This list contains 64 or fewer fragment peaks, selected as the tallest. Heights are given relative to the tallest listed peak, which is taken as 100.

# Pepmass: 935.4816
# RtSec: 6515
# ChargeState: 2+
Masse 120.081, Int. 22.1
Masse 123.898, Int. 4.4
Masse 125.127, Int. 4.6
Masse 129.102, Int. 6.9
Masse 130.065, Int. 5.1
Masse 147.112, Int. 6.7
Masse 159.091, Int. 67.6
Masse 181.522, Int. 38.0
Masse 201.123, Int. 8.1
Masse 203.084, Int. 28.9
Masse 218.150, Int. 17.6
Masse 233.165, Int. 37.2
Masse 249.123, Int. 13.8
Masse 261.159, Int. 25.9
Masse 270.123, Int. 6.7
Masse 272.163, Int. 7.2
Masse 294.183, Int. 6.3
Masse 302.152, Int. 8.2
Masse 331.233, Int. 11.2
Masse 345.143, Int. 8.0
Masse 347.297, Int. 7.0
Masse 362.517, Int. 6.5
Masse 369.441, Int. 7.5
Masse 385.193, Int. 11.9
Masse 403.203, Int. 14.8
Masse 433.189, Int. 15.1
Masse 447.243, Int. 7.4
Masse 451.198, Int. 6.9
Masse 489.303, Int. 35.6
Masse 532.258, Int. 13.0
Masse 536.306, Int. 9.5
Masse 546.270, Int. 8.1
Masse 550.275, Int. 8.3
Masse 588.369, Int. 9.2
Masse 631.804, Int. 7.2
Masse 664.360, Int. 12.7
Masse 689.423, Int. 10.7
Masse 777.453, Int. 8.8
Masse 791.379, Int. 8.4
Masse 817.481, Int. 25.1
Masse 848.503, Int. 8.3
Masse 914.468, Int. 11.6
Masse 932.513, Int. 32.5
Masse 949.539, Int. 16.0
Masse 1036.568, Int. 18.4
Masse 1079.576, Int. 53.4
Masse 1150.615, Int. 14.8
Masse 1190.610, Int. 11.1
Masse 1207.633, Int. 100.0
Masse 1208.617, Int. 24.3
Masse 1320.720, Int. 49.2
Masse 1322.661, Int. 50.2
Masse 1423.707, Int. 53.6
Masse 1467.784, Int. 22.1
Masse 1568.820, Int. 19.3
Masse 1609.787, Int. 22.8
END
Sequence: FLWTNEFDQTVSALAK
Probability: 90%
Modifications: none | Molecular formula: C87H128N20O26 | Precursor error: +9.5 ppm | Intensity explained: 52% | Bond coverage: 13 of 15 | Observed mass: 1868.949 Da
Assignments:
- 159.091: immonium W
- 1423.707: y13
- 1079.576: y10
- 1322.661: y12
- 233.165: a2
- 489.303: y5
- 932.513: y9
- 261.159: b2
- 817.481: y8
- 1208.617: y11
- 1609.787: y14
- 120.081: immonium F
- 218.150: y2
- 331.233: y3
- 1190.610: y11-H2O
- 689.423: y7
- 588.369: y6
- 791.379: b6
- 201.123: y2-NH3
- 345.143: internal TNE
- 447.243: b3
- 272.163: internal SAL
- 129.102: y1-H2O
- 147.112: y1

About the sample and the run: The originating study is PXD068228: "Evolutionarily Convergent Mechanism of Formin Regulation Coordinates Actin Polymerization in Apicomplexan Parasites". The origin of the sample is Toxoplasma gondii ME49. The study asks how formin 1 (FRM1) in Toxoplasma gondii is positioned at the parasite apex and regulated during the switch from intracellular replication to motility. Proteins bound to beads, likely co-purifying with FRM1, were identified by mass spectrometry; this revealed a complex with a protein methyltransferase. Sample details: strain: ME49; extract: in-gel tryptic digest. Proteolysis: trypsin. Measurements were performed with Orbitrap Eclipse as the instrument.